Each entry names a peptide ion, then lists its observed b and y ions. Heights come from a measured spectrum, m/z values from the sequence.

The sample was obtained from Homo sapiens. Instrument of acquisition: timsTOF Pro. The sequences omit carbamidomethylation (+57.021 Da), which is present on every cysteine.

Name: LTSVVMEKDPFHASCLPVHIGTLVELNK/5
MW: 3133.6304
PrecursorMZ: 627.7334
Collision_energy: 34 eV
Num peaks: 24
215.139 842 b_2
261.156 602 y_2
301.679 698 y_5^2
374.240 638 y_3
493.798 831 y_9^2
500.308 819 b_5
503.282 915 y_4
562.327 999 y_10^2
602.351 493 y_5
611.861 505 y_11^2
631.348 385 b_6
660.388 686 y_12^2
715.435 481 y_6
716.930 470 y_13^2
728.369 120 b_13^2
760.391 277 b_7
816.483 253 y_7
873.504 855 y_8
875.980 806 y_16^2
944.509 518 y_17^2
986.588 132 y_9
1066.570 530 y_19^2
1123.647 253 y_10
1124.083 445 y_20^2

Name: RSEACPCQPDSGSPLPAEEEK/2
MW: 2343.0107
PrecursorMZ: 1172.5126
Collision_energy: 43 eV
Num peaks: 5
534.241 999 y_4
604.251 260 b_5
702.330 430 y_6
912.467 230 y_8
989.393 220 b_8

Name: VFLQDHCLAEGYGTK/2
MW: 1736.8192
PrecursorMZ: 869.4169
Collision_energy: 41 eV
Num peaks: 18
247.144 274 b_2
305.182 999 y_3
360.228 292 b_3
468.245 250 y_4
488.287 268 b_4
525.267 639 y_5
603.314 231 b_5
654.309 250 y_6
725.346 219 y_7
740.373 402 b_6
838.430 682 y_8
900.403 262 b_7
998.461 61 y_9
1013.487 238 b_8
1084.524 299 b_9
1135.520 61 y_10
1213.567 390 b_10
1250.547 286 y_11

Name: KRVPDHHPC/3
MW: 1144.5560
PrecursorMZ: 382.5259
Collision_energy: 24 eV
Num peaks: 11
276.101 802 y_2
285.203 633 b_2
367.209 746 b_6^2
413.160 394 y_3
435.738 957 b_7^2
481.325 141 b_4
509.238 816 y_8^2
550.219 535 y_4
596.352 999 b_5
665.246 352 y_5
733.410 366 b_6

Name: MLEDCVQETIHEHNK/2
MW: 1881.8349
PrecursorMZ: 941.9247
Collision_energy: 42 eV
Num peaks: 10
374.174 830 b_3
398.215 999 y_3
489.201 525 b_4
649.232 390 b_5
664.316 813 y_5
748.300 237 b_6
878.448 796 y_7
1007.490 169 y_8
1135.549 186 y_9
1394.648 356 y_11

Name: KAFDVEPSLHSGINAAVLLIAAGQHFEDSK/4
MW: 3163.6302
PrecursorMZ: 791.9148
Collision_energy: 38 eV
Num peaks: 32
234.145 287 y_2
349.172 425 y_3
462.235 247 b_4
478.214 119 y_4
509.733 415 y_9^2
545.252 514 y_10^2
562.790 623 b_10^2
601.794 386 y_11^2
606.306 475 b_11^2
625.283 692 y_5
634.817 524 b_12^2
658.336 653 y_12^2
690.346 890 b_6
691.359 465 b_13^2
714.878 129 y_13^2
748.381 643 b_14^2
762.342 465 y_6
783.899 109 b_15^2
819.418 613 b_16^2
868.952 910 b_17^2
890.400 257 y_7
925.494 999 b_18^2
947.422 465 y_8
977.523 99 y_19^2
982.036 544 b_19^2
987.515 287 b_9
1018.459 99 y_9
1089.496 633 y_10
1089.569 465 y_21^2
1202.580 277 y_11
1211.605 208 b_11
1268.627 544 b_12

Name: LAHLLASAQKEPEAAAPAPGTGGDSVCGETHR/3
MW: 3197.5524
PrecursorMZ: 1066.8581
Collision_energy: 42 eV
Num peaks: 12
322.187 666 b_3
413.226 629 y_3
435.271 481 b_4
619.393 542 b_6
715.310 136 y_14^2
765.917 407 b_15^2
801.436 148 b_16^2
834.873 518 y_17^2
858.389 123 y_7
885.481 999 b_18^2
1018.958 592 y_21^2
1382.651 395 y_28^2

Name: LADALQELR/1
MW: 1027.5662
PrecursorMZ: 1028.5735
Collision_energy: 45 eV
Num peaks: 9
288.203 345 y_2
300.155 454 b_3
371.193 400 b_4
417.246 372 y_3
484.277 409 b_5
612.335 109 b_6
729.425 999 y_6
741.378 100 b_7
854.462 527 b_8

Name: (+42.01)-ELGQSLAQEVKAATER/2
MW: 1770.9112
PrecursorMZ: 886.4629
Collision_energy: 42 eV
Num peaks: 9
557.257 197 b_5
670.341 516 b_6
741.378 459 b_7
774.447 508 y_7
869.436 532 b_8
903.489 90 y_8
1031.548 418 y_9
1102.585 999 y_10
1215.669 188 y_11